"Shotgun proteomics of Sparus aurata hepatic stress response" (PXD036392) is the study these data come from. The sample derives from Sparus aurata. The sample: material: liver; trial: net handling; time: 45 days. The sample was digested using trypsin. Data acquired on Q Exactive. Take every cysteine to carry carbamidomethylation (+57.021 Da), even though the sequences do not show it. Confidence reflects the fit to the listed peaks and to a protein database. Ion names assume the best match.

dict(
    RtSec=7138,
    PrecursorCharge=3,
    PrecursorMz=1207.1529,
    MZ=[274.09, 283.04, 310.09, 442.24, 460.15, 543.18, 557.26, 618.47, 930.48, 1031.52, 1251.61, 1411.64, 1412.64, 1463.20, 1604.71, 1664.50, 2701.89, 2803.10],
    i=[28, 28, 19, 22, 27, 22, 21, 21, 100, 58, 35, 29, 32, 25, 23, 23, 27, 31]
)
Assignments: 460.15 = internal PCSD, 930.48 = y8, 1031.52 = y9, 1251.61 = y11, 1411.64 = y12, 1412.64 = y12 13C
Likeliest peptide: NFDAGWCSM[Oxidation]GASSNPCSDTFCGYTPESEIEVK
Estimated probability: 60%
Neutral mass: 3618.437 Da